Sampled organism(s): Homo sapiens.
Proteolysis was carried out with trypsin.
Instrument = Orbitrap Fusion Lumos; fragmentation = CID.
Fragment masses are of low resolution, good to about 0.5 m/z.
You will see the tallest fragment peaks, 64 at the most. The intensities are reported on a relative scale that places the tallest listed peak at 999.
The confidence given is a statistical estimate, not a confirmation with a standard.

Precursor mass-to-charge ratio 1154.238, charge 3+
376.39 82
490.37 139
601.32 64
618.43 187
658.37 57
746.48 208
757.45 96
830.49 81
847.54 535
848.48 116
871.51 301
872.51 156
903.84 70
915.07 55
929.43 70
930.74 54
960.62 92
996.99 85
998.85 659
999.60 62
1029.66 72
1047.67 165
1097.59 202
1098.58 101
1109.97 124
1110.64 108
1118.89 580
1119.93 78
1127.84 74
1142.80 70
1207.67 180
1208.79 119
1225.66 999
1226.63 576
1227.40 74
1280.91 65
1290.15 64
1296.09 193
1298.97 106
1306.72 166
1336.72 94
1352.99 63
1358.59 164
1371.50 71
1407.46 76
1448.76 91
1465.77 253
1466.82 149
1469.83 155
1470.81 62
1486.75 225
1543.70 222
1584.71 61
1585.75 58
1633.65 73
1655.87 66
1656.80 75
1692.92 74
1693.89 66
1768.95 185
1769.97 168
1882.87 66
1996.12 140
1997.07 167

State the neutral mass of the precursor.
It comes to 3459.692 Da, via (m/z − 1.00728) × 3.

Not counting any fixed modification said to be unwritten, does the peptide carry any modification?
Yes. Modification list: a TMT 6/10/11-plex tag on the N-terminus, carbamidomethylation on C19 and a TMT 6/10/11-plex tag on K26.

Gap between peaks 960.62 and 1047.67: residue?
Gap 87.05: serine (S), residue mass 87.03.

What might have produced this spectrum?
* (tmt)-TPDVDNPEQPFDALNIEEC(cam)SLTQQNK(tmt) | 99%

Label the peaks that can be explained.
b(9): 1225.66
b(16)²⁺: 998.85
y(17)²⁺: 1118.89
b(9) 13C: 1226.63
y(5): 847.54
b(6): 871.51
y(10): 1465.77
b(25)²⁺: 1543.70
y(4): 746.48
b(8): 1097.59
y(20)²⁺: 1296.09
y(3): 618.43
b(14): 1768.95
b(14) 13C: 1769.97
b(16) 13C: 1997.07
y(7): 1047.67
b(22)²⁺: 1358.59
b(6) 13C: 872.51
b(11): 1469.83
y(10) 13C: 1466.82
b(16): 1996.12
y(2): 490.37
y(5) 13C: 848.48
b(8) 13C: 1098.58
b(5): 757.45
y(9): 1336.72
y(6): 960.62
y(10)-NH3: 1448.76
y(15)²⁺: 996.99
y(1): 376.39
y(5)-NH3: 830.49
b(13) 13C: 1656.80
b(18)²⁺: 1127.84
y(12): 1692.92
y(7)-H2O: 1029.66
y(13)²⁺: 903.84
b(13): 1655.87
y(12) 13C: 1693.89
b(15): 1882.87
y(3)-NH3: 601.32
y(21)²⁺: 1352.99
b(11) 13C: 1470.81
b(12): 1584.71
b(12) 13C: 1585.75